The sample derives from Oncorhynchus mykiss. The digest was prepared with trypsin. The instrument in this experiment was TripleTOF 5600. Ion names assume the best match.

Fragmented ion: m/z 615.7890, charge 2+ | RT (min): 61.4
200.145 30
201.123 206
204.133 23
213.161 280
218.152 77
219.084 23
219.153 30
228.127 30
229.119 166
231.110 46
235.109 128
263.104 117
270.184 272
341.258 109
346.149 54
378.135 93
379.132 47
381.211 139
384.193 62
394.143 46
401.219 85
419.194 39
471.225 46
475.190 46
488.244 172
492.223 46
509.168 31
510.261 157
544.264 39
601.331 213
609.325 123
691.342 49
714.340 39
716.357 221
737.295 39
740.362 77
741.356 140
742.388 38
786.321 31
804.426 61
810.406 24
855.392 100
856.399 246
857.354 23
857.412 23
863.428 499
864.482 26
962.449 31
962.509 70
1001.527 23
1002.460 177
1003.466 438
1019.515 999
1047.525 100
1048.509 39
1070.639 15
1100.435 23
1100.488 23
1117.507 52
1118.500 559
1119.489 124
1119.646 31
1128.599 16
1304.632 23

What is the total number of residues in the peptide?
Residue count: 10.

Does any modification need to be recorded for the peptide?
No.

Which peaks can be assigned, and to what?
201.12 [a2], 218.15 [y2], 229.12 [b2], 381.21 [y3], 419.19 [y7-H2O 2+], 510.26 [y4], 609.33 [y5], 740.36 [y6], 855.39 [y7], 1002.46 [y8], 1117.51 [y9]

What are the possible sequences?
IDFDMVEYAK, probability 0.99

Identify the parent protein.
Cytosolic non-specific dipeptidase (LOC110496332, A0A8C7VUS7), residues 312 to 321 (other genes whose proteins hold it: 2).